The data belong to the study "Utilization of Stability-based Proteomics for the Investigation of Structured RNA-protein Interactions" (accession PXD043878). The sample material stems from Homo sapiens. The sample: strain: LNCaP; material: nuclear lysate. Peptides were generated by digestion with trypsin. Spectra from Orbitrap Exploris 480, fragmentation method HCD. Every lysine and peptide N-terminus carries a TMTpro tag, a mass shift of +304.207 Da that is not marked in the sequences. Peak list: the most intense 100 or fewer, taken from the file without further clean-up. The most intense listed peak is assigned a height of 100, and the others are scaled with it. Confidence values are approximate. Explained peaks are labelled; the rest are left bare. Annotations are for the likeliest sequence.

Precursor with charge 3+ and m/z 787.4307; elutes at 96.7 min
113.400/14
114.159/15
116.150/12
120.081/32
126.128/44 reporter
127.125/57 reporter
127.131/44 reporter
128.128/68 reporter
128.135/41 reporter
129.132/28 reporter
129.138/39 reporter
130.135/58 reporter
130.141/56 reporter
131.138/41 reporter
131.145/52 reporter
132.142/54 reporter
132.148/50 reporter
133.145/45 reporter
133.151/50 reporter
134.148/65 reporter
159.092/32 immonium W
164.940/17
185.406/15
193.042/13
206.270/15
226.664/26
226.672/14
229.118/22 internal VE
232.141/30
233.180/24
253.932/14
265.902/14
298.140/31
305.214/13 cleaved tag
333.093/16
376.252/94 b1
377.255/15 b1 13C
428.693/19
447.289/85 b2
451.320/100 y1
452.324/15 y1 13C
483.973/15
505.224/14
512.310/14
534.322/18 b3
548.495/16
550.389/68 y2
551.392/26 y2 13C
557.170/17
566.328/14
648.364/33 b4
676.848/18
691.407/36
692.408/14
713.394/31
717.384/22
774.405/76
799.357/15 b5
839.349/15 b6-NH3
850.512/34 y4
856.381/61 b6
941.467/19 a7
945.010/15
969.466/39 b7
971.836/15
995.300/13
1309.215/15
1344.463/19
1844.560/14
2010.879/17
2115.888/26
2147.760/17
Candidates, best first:
1. AASNC[Trioxidation]GIVESILNWVK | 0.90
Formula: C91[13C]14H172N22[15N]4O32S
Calculated monoisotopic mass: 2359.2703 Da
Precursor mass error: -0.0 ppm
Intensity explained: 66%
Backbone bonds with an ion: 10 of 15
Protein match: DNA topoisomerase 2-beta (TOP2B, Q02880)
Taxon: Homo sapiens
Precursor neutral mass: 2359.270 Da
Order taken from the database: V8-L12, N13-W14